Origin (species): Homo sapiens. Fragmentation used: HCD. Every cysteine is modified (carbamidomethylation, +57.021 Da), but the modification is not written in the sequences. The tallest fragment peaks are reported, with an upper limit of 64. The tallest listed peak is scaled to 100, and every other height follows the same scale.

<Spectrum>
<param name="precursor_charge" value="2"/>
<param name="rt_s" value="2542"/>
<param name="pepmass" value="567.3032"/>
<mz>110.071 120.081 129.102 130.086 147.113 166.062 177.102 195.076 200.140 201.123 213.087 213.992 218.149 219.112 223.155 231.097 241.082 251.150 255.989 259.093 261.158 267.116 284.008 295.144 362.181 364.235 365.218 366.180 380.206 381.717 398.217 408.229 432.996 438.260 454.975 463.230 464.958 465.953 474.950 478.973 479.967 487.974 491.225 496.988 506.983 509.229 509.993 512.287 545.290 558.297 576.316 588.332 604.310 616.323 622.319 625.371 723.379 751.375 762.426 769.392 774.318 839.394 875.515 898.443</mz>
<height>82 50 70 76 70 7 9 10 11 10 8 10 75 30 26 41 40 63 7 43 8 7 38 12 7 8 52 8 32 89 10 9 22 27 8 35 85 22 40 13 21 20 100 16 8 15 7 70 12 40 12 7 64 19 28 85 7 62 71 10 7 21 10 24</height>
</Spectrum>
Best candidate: EEIHLFFAK
Reliability: 99%
PTMs: none
Elemental formula: C55H80N12O14
Monoisotopic mass: 1132.5917 Da
Bonds covered: 7 of 8
From protein: Rho guanine nucleotide exchange factor 9 (ARHGEF9, O43307)
Residues: 400-408
Order not fixed by the main ion series: none
Assignments: 110.071 immonium H, 120.081 immonium F, 129.102 y1-H2O, 130.086 y1-NH3, 147.113 y1, 200.140 y2-H2O, 201.123 y2-NH3, 218.149 y2, 219.112 internal FA, 223.155 internal IH-CO, 231.097 a2, 241.082 b2-H2O, 251.150 internal IH, 259.093 b2, 261.158 internal LF, 295.144 internal FF, 364.235 internal IHL, 365.218 y3, 366.180 internal FFA, 381.717 y6++, 398.217 internal HLF, 408.229 internal LFF, 438.260 y7++, 491.225 b4-H2O, 512.287 y4, 545.290 internal HLFF, 558.297 precursor-H2O++, 604.310 b5-H2O, 622.319 b5, 625.371 y5, 751.375 b6-H2O, 762.426 y6, 769.392 b6, 875.515 y7, 898.443 b7-H2O